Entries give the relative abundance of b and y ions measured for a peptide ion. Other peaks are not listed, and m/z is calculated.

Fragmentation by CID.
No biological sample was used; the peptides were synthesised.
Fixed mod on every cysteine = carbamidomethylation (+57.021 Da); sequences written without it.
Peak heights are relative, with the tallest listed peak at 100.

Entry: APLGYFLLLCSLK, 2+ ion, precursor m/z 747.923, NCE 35
260.197 6 y2+
282.181 6 b3+
339.203 11 b4+
347.229 28 y3+
497.294 3 y8++
502.266 25 b5+
507.260 39 y4+
578.825 8 y9++
620.344 53 y5+
649.334 17 b6+
663.878 36 y11++
712.405 64 y12++
733.428 69 y6+
762.419 14 b7+
846.512 53 y7+
875.503 33 b8+
988.587 28 b9+
993.580 100 y8+
1148.617 33 b10+
1156.643 36 y9+
1213.665 64 y10+
1235.649 3 b11+
1326.749 31 y11+
1348.733 6 b12+

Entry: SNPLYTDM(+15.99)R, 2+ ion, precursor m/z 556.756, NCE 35
202.082 4 b2+
322.154 3 y2+
412.219 6 b4+
437.181 3 y3+
456.218 100 y7++
513.240 1 y8++
538.229 17 y4+
575.282 5 b5+
676.330 2 b6+
701.292 16 y5+
791.357 2 b7+
814.376 2 y6+
911.429 18 y7+

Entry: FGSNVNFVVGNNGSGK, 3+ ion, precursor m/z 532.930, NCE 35
204.134 2 y2+
205.097 2 b2+
231.619 2 y5++
288.640 6 y6++
291.166 3 y3+
292.129 3 b3+
317.151 5 y7++
348.188 5 y4+
366.685 35 y8++
406.172 3 b4+
416.220 15 y9++
462.231 12 y5+
489.754 17 y10++
505.241 35 b5+
546.775 3 y11++
576.274 17 y6+
596.309 3 y12++
619.283 11 b6+
633.295 85 y7+
653.331 2 y13++
696.847 3 y14++
725.358 11 y15++
732.363 100 y8+
766.352 52 b7+
831.432 8 y9+
865.420 42 b8+
964.489 6 b9+